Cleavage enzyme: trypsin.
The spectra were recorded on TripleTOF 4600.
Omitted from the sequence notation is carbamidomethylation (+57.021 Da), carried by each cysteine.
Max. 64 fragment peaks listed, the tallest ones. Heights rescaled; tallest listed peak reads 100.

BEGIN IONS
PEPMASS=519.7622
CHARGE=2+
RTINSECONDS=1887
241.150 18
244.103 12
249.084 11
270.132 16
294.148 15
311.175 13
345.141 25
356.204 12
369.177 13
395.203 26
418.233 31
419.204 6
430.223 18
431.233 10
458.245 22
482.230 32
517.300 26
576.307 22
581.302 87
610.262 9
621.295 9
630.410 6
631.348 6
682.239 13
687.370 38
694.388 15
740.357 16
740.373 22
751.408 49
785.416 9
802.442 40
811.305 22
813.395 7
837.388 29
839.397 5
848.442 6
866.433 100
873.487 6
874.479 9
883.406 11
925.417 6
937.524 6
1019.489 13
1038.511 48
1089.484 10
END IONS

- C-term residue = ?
  Lysine, i.e. K.

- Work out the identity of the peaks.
  294.148  y2 +M[Oxidation]K
395.203  y3 +T
482.230  y4 +S
581.302  y5 +V
694.388  y6 +I
751.408  y7 +G
866.433  y8 +D
345.141  b4
418.233  y4-64
517.300  y5-64

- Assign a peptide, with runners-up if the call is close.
  TADGIVSTM[Oxidation]K
Probability: 0.99
Runners-up: none

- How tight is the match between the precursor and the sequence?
  Calculation gives m/z 519.7604, hence an error of +3.4 ppm.

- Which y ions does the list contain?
  y2, y3, y4, y5, y6, y7 and y8.